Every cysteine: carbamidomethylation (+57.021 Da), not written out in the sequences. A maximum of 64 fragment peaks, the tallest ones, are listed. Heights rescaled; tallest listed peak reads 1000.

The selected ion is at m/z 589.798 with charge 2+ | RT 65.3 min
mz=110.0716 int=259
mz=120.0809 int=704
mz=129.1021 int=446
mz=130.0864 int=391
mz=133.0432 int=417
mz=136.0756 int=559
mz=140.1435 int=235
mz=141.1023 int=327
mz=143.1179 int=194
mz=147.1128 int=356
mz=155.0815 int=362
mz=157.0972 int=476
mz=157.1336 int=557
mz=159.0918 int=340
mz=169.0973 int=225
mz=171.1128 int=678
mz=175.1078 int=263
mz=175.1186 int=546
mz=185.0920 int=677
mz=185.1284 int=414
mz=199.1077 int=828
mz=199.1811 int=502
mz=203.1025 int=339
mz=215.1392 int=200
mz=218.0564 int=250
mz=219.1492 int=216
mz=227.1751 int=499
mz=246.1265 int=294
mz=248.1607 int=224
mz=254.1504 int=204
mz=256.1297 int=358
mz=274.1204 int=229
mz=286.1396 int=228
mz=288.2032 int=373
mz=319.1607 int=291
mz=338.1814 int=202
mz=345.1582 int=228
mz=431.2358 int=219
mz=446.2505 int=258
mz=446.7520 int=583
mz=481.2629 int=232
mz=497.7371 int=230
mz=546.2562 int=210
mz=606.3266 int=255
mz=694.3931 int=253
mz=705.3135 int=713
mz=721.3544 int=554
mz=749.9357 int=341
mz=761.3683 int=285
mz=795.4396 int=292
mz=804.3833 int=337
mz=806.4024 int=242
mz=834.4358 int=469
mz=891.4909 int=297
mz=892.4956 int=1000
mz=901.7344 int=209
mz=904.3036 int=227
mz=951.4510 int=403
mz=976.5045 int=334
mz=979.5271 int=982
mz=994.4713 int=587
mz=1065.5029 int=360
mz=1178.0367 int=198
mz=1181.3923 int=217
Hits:
#1 IACLDMNLTK - 0.99
Mods: only the fixed ones
Theoretical neutral mass: 1177.5835 Da
Explained intensity: 23%
Bonds covered: 7 of 9
From protein: T-complex protein 1 subunit alpha (A0A0F7SK06)
Location: 242-251
Observed mass: 1177.581 Da
Assigned peaks: {"y8+": 994.4713, "a2+": 157.1336, "y6+": 721.3544, "y7+": 834.4358, "y1-H2O+": 129.1021, "immonium C(cam)": 133.0432, "b2+": 185.1284, "y1-NH3+": 130.0864, "y9+": 1065.5029, "y1+": 147.1128, "y5+": 606.3266, "y8++": 497.7371, "b3+": 345.1582, "y2+": 248.1607}

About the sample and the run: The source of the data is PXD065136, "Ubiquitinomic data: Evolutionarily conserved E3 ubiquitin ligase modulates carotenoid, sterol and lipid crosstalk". Derived from Phaffia rhodozyma. Recorded for this sample: strain: CBS 6938; material: cells; time: 12 h culture; extract: K-ε-GG ubiquitin remnant peptide enrichment. Proteins were cut into peptides with trypsin. Which instrument and fragmentation? Q Exactive HF-X and HCD.